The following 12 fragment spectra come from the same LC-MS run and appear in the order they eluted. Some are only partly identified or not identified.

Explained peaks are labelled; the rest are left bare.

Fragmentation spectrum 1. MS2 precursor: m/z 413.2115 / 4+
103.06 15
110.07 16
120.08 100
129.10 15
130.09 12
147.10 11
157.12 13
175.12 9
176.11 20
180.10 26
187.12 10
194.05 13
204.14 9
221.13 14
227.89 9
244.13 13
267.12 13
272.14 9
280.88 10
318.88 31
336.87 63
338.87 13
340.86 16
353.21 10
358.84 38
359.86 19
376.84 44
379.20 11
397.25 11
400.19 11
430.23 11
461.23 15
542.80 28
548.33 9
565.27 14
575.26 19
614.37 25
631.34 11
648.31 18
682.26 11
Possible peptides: unknown
Measured neutral mass: 1648.817 Da

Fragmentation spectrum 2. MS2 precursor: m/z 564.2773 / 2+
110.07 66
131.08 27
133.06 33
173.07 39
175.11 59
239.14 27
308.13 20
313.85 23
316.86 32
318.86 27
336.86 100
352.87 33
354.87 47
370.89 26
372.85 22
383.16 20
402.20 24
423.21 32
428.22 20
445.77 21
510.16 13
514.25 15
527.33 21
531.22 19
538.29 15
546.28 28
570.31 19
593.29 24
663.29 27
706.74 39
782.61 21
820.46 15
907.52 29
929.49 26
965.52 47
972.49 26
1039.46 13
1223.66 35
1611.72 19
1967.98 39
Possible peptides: no peptide assigned
Measured neutral mass: 1126.540 Da

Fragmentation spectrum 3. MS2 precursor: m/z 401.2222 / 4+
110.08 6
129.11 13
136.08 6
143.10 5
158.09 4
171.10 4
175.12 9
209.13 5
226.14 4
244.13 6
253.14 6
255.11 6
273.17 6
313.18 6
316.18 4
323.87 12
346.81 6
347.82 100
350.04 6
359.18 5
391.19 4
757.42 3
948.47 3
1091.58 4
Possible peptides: none found
Measured neutral mass: 1600.860 Da

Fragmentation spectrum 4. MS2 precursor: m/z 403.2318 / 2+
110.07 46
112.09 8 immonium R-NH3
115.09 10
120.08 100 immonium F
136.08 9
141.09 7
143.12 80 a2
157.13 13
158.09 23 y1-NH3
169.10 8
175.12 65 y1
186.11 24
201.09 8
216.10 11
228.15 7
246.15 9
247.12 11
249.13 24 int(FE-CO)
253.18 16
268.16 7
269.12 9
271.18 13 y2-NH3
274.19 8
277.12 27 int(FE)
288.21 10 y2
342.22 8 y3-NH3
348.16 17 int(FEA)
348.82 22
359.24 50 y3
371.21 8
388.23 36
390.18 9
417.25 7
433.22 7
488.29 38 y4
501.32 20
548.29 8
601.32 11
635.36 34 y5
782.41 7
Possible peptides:
1. GIFEAIR (confidence 90%)
Mods: none; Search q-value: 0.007; Measured neutral mass: 804.449 Da

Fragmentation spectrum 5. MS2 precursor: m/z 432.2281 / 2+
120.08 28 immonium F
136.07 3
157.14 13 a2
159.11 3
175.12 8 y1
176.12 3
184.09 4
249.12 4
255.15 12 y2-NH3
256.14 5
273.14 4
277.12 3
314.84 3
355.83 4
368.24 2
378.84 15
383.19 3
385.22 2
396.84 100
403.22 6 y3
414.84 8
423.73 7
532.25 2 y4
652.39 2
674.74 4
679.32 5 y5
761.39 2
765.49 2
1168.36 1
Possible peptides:
1. AIFEMPR (confidence 80%)
2. anything else (confidence 20%)
Measured neutral mass: 862.442 Da

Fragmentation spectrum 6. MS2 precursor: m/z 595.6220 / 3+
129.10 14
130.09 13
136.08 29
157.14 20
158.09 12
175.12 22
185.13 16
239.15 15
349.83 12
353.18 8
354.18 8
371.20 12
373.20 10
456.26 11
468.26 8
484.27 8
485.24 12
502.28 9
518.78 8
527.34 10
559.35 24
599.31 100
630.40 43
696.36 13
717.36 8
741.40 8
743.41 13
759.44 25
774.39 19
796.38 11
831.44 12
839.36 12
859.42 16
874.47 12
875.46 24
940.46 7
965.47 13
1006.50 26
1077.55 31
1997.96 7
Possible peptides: no confident match
Measured neutral mass: 1783.844 Da

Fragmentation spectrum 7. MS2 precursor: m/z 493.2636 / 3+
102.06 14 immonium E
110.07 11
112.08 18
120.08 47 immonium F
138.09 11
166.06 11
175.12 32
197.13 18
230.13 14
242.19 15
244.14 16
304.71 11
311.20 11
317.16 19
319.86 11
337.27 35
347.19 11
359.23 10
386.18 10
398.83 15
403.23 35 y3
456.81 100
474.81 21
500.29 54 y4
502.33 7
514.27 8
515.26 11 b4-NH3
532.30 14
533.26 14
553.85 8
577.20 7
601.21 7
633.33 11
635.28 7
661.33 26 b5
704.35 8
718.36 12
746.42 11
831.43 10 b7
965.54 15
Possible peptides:
1. RLFDELGFPVER (confidence 70%)
2. anything else (confidence 30%)
Measured neutral mass: 1476.769 Da

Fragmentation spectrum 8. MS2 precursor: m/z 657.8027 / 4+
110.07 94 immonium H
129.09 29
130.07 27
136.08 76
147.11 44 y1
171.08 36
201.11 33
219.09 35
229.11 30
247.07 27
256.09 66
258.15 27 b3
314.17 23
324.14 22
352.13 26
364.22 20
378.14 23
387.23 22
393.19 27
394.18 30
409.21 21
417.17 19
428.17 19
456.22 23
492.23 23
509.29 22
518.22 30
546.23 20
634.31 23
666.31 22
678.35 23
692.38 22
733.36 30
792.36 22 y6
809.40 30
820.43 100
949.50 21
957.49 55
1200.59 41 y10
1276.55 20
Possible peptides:
1. VGTDMMDLIADHEGTHINWDMVK (confidence 50%)
2. anything else (confidence 50%)
Measured neutral mass: 2627.182 Da

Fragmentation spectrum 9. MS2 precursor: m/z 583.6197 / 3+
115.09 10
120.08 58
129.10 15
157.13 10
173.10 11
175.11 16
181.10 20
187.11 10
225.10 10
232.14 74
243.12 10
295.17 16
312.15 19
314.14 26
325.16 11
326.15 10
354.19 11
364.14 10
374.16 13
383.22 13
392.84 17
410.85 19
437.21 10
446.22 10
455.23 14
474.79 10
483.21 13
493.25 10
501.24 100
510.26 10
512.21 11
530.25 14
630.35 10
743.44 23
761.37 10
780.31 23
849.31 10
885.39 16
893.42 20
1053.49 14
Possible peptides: unidentified
Measured neutral mass: 1747.837 Da

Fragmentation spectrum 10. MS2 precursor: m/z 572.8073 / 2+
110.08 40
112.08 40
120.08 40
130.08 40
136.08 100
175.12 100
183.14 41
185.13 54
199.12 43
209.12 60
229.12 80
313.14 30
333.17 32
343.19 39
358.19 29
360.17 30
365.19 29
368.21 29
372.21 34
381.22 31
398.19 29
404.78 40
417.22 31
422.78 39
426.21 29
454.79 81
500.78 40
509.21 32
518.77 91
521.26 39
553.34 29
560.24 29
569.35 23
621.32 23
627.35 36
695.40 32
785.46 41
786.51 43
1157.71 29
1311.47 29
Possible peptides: unassigned
Measured neutral mass: 1143.600 Da

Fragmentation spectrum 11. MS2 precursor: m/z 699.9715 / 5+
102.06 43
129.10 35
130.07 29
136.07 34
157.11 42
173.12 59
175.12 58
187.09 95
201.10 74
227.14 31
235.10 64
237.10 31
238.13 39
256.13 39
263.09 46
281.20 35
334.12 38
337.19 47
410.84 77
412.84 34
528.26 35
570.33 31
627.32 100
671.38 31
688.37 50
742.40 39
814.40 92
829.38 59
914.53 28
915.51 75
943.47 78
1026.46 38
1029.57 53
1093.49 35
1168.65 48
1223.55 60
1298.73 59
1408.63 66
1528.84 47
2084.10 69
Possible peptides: no confident match
Measured neutral mass: 3494.821 Da

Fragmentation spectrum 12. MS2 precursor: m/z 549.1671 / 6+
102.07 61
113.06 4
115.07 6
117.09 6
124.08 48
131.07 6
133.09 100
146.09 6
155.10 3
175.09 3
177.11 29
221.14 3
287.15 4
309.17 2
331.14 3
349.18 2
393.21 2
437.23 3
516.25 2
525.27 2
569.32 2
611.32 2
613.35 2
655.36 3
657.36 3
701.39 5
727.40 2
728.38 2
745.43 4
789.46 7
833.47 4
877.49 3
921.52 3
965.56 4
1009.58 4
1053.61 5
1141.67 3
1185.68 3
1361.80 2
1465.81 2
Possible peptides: no reliable match
Measured neutral mass: 3288.959 Da

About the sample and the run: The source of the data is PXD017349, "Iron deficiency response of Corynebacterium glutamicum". The sample material stems from Corynebacterium glutamicum ATCC 13032. The study examines how the soil bacterium Corynebacterium glutamicum adjusts its proteome to iron limitation during growth in glucose minimal medium. Wild-type cells were grown with regular (36 µM) or low (1 µM) iron in biological triplicates, with technical replicates, and harvested in late exponential phase. They were analysed by shotgun nanoLC-MS/MS and SWATH-MS quantification. The sample: strain: ATCC 13032; genotype: wild type; material: cells; medium: glucose minimal medium; time: late exponential phase; treatment: regular iron; dose: 36 µM iron. enzyme=trypsin. Measurements were performed with TripleTOF 6600 as the instrument.